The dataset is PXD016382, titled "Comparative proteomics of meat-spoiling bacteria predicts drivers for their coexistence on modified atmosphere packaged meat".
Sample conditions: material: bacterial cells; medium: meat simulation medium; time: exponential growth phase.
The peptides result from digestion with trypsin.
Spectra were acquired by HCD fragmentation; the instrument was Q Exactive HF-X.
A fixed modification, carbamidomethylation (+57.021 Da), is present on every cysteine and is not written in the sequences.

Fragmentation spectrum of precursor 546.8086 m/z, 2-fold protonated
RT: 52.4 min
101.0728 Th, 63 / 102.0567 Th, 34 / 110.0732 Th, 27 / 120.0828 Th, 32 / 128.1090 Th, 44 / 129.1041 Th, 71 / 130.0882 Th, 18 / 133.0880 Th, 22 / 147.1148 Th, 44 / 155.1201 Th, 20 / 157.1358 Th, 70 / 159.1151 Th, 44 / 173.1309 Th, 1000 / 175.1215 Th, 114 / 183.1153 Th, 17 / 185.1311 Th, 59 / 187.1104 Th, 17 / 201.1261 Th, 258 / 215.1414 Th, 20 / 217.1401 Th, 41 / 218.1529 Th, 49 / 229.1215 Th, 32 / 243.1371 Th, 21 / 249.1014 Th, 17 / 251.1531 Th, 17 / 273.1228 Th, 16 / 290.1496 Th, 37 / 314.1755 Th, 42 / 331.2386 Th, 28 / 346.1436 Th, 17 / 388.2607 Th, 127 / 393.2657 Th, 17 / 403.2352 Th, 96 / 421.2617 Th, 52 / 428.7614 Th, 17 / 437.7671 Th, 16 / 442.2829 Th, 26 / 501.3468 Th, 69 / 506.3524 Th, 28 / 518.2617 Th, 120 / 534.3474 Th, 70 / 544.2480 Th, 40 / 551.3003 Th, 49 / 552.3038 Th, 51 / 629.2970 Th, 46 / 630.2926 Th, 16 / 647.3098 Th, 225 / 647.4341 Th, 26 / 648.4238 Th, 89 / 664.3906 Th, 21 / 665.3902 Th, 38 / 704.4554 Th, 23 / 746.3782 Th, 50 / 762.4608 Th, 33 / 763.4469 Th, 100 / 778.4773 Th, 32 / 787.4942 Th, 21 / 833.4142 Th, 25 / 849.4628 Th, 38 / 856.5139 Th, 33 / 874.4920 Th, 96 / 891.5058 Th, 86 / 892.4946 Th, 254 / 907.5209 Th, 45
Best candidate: TVEN(deam)FLGLAK
Conf.: 98%
PTMs: deamidation on N4
Calculated mass: 1091.5863 Da
Precursor error: +15.0 ppm
Matched intensity: 52%
Backbone bonds with an ion: 7 of 9
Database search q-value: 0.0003
Neutral mass: 1091.603 Da
Residues the ladder does not order: T1-V2, N4-F5
Matched peaks:
101.0728 Th, 63 = unassigned / 102.0567 Th, 34 = imm(E) / 110.0732 Th, 27 = unassigned / 120.0828 Th, 32 = imm(F) / 128.1090 Th, 44 = unassigned / 129.1041 Th, 71 = y1-H2O / 130.0882 Th, 18 = y1-NH3 / 133.0880 Th, 22 = unassigned / 147.1148 Th, 44 = y1 / 155.1201 Th, 20 = unassigned / 157.1358 Th, 70 = int(LA-CO) / 159.1151 Th, 44 = unassigned / 173.1309 Th, 1000 = a2 / 175.1215 Th, 114 = unassigned / 183.1153 Th, 17 = b2-H2O / 185.1311 Th, 59 = int(LA) / 187.1104 Th, 17 = unassigned / 201.1261 Th, 258 = b2 / 215.1414 Th, 20 = unassigned / 217.1401 Th, 41 = unassigned / 218.1529 Th, 49 = y2 / 229.1215 Th, 32 = int(VE) / 243.1371 Th, 21 = unassigned / 249.1014 Th, 17 = unassigned / 251.1531 Th, 17 = unassigned / 273.1228 Th, 16 = unassigned / 290.1496 Th, 37 = unassigned / 314.1755 Th, 42 = unassigned / 331.2386 Th, 28 = y3 / 346.1436 Th, 17 = unassigned / 388.2607 Th, 127 = y4 / 393.2657 Th, 17 = unassigned / 403.2352 Th, 96 = unassigned / 421.2617 Th, 52 = unassigned / 428.7614 Th, 17 = unassigned / 437.7671 Th, 16 = unassigned / 442.2829 Th, 26 = unassigned / 501.3468 Th, 69 = y5 / 506.3524 Th, 28 = unassigned / 518.2617 Th, 120 = unassigned / 534.3474 Th, 70 = unassigned / 544.2480 Th, 40 = unassigned / 551.3003 Th, 49 = unassigned / 552.3038 Th, 51 = unassigned / 629.2970 Th, 46 = unassigned / 630.2926 Th, 16 = unassigned / 647.3098 Th, 225 = unassigned / 647.4341 Th, 26 = unassigned / 648.4238 Th, 89 = unassigned / 664.3906 Th, 21 = unassigned / 665.3902 Th, 38 = unassigned / 704.4554 Th, 23 = unassigned / 746.3782 Th, 50 = unassigned / 762.4608 Th, 33 = unassigned / 763.4469 Th, 100 = y7 / 778.4773 Th, 32 = unassigned / 787.4942 Th, 21 = unassigned / 833.4142 Th, 25 = unassigned / 849.4628 Th, 38 = unassigned / 856.5139 Th, 33 = unassigned / 874.4920 Th, 96 = unassigned / 891.5058 Th, 86 = unassigned / 892.4946 Th, 254 = y8 / 907.5209 Th, 45 = unassigned